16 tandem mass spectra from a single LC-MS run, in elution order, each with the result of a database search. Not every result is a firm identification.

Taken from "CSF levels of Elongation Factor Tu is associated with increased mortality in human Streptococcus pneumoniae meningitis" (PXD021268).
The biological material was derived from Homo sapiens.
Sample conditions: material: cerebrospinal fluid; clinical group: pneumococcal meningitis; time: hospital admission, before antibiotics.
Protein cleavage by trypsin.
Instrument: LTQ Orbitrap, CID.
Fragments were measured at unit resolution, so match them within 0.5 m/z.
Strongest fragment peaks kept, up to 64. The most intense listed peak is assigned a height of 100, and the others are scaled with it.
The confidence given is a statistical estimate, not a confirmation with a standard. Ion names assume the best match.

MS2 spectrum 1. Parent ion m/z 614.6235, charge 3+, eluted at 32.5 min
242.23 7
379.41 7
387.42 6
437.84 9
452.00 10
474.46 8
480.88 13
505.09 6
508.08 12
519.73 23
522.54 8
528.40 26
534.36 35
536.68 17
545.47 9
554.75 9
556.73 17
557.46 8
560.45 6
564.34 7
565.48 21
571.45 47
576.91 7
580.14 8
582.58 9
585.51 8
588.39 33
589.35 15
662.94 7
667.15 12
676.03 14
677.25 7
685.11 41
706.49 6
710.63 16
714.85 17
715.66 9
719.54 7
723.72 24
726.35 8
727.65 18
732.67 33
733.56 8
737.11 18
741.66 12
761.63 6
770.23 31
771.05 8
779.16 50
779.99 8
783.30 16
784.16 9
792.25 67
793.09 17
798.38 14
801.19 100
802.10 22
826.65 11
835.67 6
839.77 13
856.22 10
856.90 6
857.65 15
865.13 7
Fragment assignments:
474.46,y4
726.35,y6
554.75,y9²⁺
732.67,y12²⁺
801.19,y13²⁺
534.36,y13³⁺
865.13,y14²⁺
242.23,b2
452.00,b7²⁺
685.11,b11²⁺
741.66,b12²⁺
676.03,y11²⁺ or b11-H2O²⁺
Leading candidate: LQHLENELTHDIITK plus a calcium ion in place of two protons (+37.947 Da), site not determined, probability 90%

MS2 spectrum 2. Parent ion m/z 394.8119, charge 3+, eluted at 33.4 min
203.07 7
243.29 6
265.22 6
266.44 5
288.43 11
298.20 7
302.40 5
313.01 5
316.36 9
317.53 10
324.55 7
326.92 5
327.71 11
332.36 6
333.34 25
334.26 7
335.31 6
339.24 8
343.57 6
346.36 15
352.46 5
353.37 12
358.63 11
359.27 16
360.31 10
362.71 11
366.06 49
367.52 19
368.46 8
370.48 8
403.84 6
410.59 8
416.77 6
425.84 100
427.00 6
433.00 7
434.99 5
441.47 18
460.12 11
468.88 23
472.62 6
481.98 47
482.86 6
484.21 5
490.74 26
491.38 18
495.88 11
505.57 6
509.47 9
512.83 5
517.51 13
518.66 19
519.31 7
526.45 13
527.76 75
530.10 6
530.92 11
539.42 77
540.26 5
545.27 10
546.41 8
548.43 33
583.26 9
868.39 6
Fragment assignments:
333.34,y2
441.47,y6²⁺
490.74,y7²⁺
548.43,y8²⁺
203.07,b2
425.84,b7²⁺
518.66,b8²⁺
539.42,y8-H2O²⁺
Leading candidate: SDVMYTDWK plus a calcium ion in place of two protons (+37.947 Da), site not determined, probability 90%

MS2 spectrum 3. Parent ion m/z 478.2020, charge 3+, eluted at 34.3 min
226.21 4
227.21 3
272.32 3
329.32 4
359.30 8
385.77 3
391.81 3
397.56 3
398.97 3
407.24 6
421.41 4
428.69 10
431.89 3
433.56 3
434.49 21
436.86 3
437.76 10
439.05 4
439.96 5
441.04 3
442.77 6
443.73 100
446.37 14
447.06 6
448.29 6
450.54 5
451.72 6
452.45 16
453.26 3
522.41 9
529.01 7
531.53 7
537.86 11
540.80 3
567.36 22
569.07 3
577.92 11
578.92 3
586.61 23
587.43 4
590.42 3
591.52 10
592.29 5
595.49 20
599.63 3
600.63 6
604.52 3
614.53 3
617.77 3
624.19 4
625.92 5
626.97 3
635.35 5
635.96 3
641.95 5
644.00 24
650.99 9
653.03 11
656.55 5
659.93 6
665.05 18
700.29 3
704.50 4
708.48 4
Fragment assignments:
437.76,y7²⁺
537.86,y9²⁺
595.49,y10²⁺
359.30,b3
446.37,b4
567.36,b10²⁺
644.00,b11²⁺
586.61,y10-H2O²⁺
650.99,y11-H2O²⁺
443.73,b8-H2O²⁺
Leading candidate: NEDSLVFVQTDK + a calcium ion in place of two protons (+37.947 Da) (site open), probability 90%

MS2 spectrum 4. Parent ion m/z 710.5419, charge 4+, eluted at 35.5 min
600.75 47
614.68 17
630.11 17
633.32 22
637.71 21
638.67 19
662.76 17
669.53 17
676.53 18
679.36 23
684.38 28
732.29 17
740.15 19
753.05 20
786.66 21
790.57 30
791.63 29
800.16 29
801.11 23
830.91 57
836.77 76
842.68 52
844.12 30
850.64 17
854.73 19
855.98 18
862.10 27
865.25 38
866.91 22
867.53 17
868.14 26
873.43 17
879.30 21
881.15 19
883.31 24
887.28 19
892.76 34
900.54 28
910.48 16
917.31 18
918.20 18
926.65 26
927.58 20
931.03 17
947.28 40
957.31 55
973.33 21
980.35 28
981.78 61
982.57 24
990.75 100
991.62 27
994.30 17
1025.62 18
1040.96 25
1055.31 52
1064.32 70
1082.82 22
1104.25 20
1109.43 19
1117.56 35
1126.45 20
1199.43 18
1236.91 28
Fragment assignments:
676.53,y5
790.57,y6
866.91,y14²⁺
990.75,y16²⁺
1064.32,y17²⁺
842.68,y21³⁺
865.25,b14²⁺
900.54,b15²⁺
957.31,b16²⁺
1025.62,b17²⁺
947.28,y15²⁺ or b8
Leading candidate: WQQGNVFSC[Carbamidomethyl]SVMHEALHNHYTQK with a calcium ion in place of two protons (+37.947 Da) (unlocalised), probability 90%

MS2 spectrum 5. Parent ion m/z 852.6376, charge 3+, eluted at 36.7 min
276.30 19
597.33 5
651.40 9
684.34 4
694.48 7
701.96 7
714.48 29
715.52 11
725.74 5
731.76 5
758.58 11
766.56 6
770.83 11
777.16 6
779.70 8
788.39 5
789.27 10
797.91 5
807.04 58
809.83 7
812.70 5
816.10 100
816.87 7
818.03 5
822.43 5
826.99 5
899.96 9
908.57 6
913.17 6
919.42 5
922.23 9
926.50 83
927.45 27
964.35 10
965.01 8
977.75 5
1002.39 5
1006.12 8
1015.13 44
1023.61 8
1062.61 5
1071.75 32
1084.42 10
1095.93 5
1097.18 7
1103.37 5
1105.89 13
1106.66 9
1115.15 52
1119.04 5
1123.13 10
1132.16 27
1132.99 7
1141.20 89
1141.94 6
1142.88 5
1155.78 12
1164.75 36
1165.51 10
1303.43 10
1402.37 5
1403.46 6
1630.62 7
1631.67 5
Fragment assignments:
276.30,y2
714.48,y5
926.50,y7
899.96,y15²⁺
964.35,y16²⁺
1015.13,y17²⁺
1071.75,y18²⁺
1115.15,y19²⁺
1164.75,y20²⁺
758.58,b7
1630.62,b15
816.10,b15²⁺
922.23,b17²⁺
1141.20,b20²⁺
908.57,y7-H2O
1006.12,y17-H2O²⁺
1155.78,y20-H2O²⁺
807.04,b15-H2O²⁺
913.17,b17-H2O²⁺
1132.16,b20-H2O²⁺
715.52,y5 isotope
927.45,y7 isotope
1631.67,b15 isotope
Leading candidate: EVVSLTEAC[Carbamidomethyl]C[Carbamidomethyl]AEGADPDC[Carbamidomethyl]YDTR with a calcium ion in place of two protons (+37.947 Da) (unlocalised), probability 40%; else something else, probability 60%

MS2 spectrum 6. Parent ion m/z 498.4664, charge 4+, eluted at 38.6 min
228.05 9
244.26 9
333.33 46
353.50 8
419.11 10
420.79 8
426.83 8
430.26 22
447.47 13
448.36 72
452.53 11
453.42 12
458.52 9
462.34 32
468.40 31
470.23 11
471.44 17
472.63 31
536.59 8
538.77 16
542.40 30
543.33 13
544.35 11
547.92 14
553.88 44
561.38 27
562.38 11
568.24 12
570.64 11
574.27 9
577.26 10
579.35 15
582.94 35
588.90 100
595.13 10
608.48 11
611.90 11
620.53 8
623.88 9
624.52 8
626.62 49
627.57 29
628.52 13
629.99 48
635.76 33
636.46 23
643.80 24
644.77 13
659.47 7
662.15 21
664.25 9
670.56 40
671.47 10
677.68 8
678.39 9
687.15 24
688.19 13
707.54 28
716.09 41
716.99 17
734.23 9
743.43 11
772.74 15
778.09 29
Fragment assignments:
333.33,y3
448.36,y4
561.38,y5
620.53,y10²⁺
588.90,y14³⁺
626.62,y15³⁺
471.44,b4
458.52,b7²⁺
579.35,b9²⁺
635.76,b10²⁺
716.09,b11²⁺
772.74,b12²⁺
562.38,y5 isotope
Leading candidate: NLNEKDYELLC[Carbamidomethyl]LDGTR, carrying a potassium ion in place of a proton (+37.956 Da) at an undetermined site, probability 90%

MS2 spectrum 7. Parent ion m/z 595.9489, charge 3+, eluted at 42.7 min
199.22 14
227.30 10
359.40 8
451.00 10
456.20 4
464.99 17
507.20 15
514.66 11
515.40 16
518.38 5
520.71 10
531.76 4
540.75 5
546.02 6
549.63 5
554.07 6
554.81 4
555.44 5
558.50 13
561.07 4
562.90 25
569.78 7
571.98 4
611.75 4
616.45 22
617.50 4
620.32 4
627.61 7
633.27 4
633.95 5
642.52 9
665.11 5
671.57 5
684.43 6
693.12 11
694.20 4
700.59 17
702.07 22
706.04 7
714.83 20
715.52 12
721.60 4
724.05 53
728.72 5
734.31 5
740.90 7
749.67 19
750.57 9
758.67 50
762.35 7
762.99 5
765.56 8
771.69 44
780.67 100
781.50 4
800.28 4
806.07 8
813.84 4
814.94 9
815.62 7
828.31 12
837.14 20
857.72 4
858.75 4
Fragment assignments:
359.40,y3
515.40,y5
616.45,y6
642.52,y12²⁺
724.05,y13²⁺
780.67,y14²⁺
837.14,y15²⁺
227.30,b2
464.99,b8²⁺
762.99,b14²⁺
771.69,y14-H2O²⁺
199.22,a2
714.83,b13²⁺ or y13-H2O²⁺
617.50,y6 isotope
Leading candidate: LLIYDASNLETGVPSR with a calcium ion in place of two protons (+37.947 Da) (unlocalised), probability 90%

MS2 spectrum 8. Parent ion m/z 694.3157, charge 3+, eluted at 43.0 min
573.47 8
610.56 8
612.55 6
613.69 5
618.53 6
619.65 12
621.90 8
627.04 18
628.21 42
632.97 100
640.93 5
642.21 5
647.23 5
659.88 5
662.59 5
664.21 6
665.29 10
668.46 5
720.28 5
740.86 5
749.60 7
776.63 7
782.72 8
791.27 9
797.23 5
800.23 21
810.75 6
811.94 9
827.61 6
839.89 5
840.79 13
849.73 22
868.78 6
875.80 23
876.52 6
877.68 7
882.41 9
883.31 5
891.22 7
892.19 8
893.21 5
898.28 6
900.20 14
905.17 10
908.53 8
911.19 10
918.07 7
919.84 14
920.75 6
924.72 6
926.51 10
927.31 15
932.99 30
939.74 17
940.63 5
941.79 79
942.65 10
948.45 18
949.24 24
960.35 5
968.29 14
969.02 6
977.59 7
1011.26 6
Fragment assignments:
573.47,y5
619.65,y11²⁺
800.23,y14²⁺
849.73,y15²⁺
900.20,y16²⁺
948.45,y17²⁺
875.80,b16²⁺
911.19,b17²⁺
968.29,b18²⁺
Leading candidate: ANPTVTLFPPSSEELQANK plus a calcium ion in place of two protons (+37.947 Da), site not determined, probability 25%; else something else, probability 75%

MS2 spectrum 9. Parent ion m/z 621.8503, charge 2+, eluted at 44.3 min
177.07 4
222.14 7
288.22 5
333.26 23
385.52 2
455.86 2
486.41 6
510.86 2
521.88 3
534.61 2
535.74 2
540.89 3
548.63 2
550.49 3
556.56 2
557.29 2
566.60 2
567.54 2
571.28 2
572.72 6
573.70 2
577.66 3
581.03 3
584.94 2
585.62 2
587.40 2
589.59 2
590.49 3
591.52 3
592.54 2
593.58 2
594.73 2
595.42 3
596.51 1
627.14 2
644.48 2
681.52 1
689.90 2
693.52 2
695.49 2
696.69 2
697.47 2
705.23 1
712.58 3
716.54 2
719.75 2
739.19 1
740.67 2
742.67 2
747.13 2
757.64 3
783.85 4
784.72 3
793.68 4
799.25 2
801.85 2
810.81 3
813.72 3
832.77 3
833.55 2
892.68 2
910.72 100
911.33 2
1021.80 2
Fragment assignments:
486.41,y4
712.58,y6
813.72,y7
910.72,y8
455.86,y8²⁺
333.26,b2
757.64,b6
695.49,y6-NH3
892.68,y8-H2O
1021.80,y9-NH3
Leading candidate: [Carbamidomethyl]-FQPTLLTLPR, probability 70%; else something else, probability 30%

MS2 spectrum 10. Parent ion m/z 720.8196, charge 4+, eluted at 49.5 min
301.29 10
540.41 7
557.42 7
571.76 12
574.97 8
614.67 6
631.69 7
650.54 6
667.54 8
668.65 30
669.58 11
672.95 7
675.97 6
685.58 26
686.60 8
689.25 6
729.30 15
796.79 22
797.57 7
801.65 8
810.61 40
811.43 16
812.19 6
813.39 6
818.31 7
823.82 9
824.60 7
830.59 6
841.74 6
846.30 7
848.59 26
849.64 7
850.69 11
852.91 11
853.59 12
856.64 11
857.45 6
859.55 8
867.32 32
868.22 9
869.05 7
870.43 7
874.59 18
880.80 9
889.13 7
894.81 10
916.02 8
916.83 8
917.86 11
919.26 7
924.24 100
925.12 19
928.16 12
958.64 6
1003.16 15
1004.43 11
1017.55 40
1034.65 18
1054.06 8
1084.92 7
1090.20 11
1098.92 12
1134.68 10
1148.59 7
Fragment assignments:
301.29,y3
685.58,y6
848.59,y7
1034.65,y8
1148.59,y9
1054.06,y17²⁺
856.64,y21³⁺
928.16,y23³⁺
729.30,b13²⁺
810.61,b14²⁺
867.32,b15²⁺
924.24,b16²⁺
1098.92,b18²⁺
540.41,y5-NH3
667.54,y6-H2O
830.59,y7-H2O
801.65,b14-H2O²⁺
686.60,y6 isotope
849.64,y7 isotope
Leading candidate: VTITC[Carbamidomethyl]QASQDISNYLNWYQQKPGK, carrying a calcium ion in place of two protons (+37.947 Da) at an undetermined site, probability 90%

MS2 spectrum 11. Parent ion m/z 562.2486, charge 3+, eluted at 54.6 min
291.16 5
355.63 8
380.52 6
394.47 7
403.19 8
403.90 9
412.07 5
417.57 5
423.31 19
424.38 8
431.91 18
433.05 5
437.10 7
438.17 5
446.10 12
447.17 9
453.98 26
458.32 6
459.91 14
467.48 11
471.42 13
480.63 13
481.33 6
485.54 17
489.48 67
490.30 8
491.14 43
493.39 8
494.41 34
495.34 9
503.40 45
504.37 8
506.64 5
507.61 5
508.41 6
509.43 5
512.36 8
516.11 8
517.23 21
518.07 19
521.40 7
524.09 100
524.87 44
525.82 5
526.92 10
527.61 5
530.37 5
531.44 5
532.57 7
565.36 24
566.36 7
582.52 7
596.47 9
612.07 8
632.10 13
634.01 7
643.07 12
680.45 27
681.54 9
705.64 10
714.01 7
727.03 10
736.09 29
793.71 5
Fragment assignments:
423.31,y3
494.41,y4
565.36,y5
680.45,y6
446.10,y8²⁺
643.07,y12²⁺
736.09,y13²⁺
458.32,b4
503.40,b9²⁺
596.47,b11²⁺
632.10,b12²⁺
705.64,b13²⁺
424.38,y3 isotope
495.34,y4 isotope
566.36,y5 isotope
681.54,y6 isotope
Leading candidate: DVWGIEGPIDAAFTR plus a potassium ion in place of a proton (+37.956 Da), site not determined, probability 90%

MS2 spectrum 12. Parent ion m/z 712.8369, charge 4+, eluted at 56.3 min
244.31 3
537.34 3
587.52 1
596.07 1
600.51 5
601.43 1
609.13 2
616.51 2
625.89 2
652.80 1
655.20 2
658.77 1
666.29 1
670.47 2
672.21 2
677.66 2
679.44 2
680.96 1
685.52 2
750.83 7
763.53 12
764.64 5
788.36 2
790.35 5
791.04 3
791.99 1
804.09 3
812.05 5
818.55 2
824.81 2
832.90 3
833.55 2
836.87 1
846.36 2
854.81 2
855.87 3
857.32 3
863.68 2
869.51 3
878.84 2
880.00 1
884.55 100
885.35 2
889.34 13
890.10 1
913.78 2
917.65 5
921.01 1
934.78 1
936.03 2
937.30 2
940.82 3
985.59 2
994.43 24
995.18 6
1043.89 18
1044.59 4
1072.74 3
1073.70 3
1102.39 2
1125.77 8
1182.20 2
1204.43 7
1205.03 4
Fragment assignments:
244.31,y2
600.51,y5
763.53,y6
1072.74,y9
884.55,y22³⁺
889.34,b15²⁺
994.43,b17²⁺
1043.89,b18²⁺
601.43,y5 isotope
764.64,y6 isotope
Leading candidate: VVSMDENFHPLNELIPLVYIQDPK with a calcium ion in place of two protons (+37.947 Da); the site is not settled, probability 40%; else something else, probability 60%

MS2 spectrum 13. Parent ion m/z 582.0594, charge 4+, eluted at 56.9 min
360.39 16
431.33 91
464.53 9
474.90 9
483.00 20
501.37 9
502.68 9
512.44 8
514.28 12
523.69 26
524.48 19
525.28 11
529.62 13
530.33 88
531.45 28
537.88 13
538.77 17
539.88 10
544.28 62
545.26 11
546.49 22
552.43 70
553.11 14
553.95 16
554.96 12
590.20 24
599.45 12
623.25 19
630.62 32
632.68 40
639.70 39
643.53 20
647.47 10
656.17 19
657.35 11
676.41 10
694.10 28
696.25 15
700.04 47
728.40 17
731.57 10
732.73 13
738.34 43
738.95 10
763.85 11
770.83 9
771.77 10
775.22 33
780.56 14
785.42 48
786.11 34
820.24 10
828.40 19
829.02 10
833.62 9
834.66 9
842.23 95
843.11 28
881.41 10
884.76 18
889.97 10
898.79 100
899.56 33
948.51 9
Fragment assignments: -
Leading candidate: no confident match

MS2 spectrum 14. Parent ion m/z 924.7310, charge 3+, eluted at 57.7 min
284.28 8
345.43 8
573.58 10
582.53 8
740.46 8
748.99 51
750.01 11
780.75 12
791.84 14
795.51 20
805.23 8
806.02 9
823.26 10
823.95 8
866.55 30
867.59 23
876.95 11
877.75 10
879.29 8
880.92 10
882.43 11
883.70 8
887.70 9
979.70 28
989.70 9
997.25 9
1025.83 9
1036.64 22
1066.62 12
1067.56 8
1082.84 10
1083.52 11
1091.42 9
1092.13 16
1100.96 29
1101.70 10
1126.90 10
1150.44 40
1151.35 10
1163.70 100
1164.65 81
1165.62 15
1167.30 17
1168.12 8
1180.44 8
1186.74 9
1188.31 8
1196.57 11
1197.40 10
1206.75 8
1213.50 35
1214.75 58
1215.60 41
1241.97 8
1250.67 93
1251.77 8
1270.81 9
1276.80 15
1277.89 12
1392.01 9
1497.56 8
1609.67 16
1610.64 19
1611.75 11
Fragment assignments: -
Leading candidate: no peptide assigned

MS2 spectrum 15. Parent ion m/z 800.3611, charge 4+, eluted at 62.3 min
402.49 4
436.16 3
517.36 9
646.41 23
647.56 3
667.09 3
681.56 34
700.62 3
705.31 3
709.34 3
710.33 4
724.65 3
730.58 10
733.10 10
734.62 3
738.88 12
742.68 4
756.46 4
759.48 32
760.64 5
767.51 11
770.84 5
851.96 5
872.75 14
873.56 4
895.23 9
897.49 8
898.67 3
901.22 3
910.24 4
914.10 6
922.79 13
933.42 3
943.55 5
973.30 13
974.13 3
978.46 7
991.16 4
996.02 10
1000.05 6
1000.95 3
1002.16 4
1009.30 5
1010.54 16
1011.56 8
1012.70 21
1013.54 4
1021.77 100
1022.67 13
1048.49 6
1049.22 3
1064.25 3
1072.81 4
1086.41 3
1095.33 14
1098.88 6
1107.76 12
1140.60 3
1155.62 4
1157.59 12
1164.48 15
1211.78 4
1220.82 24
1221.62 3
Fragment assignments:
517.36,y4
646.41,y5
759.48,y6
1072.81,y9
922.79,y15²⁺
973.30,y16²⁺
1021.77,y17²⁺
1095.33,y18²⁺
897.49,b7
1010.54,b8
1157.59,b9
1107.76,b18²⁺
1164.48,b19²⁺
1220.82,b20²⁺
1012.70,y17-H2O²⁺
1140.60,b9-NH3
872.75,y7 or y14²⁺
647.56,y5 isotope
760.64,y6 isotope
898.67,b7 isotope
1011.56,b8 isotope
Leading candidate: DVDKEFYLFPTVFDENESLLLEDNIR and a potassium ion in place of a proton (+37.956 Da), position not fixed by the fragments, probability 90%

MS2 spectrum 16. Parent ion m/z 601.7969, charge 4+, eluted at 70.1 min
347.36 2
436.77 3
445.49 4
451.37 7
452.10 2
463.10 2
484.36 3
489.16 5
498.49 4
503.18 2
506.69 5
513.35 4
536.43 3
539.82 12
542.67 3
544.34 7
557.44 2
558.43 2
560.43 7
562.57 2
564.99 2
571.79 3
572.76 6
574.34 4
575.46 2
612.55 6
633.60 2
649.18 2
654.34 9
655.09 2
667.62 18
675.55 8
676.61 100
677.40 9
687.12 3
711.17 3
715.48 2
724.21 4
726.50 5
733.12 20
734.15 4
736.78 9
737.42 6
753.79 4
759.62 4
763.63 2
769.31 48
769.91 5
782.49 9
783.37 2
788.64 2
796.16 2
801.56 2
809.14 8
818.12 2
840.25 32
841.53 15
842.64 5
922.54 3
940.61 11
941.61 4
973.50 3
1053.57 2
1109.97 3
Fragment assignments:
347.36,y3
574.34,y5
675.55,y6
788.64,y7
676.61,y12²⁺
733.12,y13²⁺
782.49,y14²⁺
840.25,y15²⁺
484.36,b5
726.50,b7
841.53,b8
940.61,b9
809.14,b15²⁺
667.62,y12-H2O²⁺
922.54,b9-H2O
842.64,b8 isotope
941.61,b9 isotope
Leading candidate: VPTADLEDVLPLAEDITNILSK plus a potassium ion in place of a proton (+37.956 Da), site not determined, probability 40%; else something else, probability 60%